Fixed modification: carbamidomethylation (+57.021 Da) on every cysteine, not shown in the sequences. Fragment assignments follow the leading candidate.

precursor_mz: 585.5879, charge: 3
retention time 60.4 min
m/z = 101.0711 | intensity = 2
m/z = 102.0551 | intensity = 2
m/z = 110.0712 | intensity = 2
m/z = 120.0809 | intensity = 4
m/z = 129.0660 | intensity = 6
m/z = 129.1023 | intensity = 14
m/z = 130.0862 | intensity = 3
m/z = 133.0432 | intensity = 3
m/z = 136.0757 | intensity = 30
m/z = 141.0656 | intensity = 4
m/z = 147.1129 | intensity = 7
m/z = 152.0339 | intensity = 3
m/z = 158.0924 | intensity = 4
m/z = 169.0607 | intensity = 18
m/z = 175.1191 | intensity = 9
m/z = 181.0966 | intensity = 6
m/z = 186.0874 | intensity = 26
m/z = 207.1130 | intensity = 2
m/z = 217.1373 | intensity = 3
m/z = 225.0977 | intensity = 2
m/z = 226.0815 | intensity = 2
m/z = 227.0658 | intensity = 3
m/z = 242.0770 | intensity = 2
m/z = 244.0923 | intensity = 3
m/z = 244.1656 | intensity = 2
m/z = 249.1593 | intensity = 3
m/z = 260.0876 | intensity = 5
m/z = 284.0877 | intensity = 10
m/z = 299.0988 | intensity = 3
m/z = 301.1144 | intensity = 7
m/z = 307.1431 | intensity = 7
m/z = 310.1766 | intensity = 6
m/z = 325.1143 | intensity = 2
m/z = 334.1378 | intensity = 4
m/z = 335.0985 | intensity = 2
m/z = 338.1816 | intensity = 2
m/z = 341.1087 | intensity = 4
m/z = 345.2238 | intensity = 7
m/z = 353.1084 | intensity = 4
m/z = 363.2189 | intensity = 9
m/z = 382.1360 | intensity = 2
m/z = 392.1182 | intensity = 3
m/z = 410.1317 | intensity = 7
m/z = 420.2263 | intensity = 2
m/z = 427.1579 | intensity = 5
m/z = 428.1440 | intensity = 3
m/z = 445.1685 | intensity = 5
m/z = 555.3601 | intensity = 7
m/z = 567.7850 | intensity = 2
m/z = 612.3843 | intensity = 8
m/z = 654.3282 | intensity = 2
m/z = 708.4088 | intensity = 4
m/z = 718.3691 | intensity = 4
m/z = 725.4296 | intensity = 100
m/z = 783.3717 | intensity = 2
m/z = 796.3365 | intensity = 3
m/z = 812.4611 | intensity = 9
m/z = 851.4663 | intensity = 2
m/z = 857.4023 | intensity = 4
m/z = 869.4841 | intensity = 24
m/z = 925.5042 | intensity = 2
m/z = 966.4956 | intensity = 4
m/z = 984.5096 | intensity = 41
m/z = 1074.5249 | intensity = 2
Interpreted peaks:
y1 147.1129
y2 307.1431
y3 420.2263
y5 654.3282
y6 783.3717
y8 1074.5249
y12²⁺ 796.3365
y1-H2O 129.1023
y1-NH3 130.0862
imm. Q 101.0711
imm. E 102.0551
imm. C(cam) 133.0432
imm. Y 136.0757
Candidate: YCDNQYKEYALCK, probability 90%
Modified residues: only the fixed ones
Molecular formula: C76H111N19O25S2
Calculated mass: 1753.7440 Da
Precursor error: -1.2 ppm
Explained intensity: 16%
Bonds covered: 7 of 12
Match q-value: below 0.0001
Observed mass: 1753.742 Da

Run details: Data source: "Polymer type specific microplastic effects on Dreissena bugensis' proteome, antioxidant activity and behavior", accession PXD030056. Organism(s): Dreissena rostriformis bugensis. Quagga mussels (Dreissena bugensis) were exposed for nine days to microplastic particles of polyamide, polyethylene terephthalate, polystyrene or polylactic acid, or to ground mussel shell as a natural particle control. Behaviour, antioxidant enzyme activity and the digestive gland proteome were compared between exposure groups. Sample details: material: digestive gland. Proteins were subjected to digestion with trypsin. Measured on Q Exactive HF-X.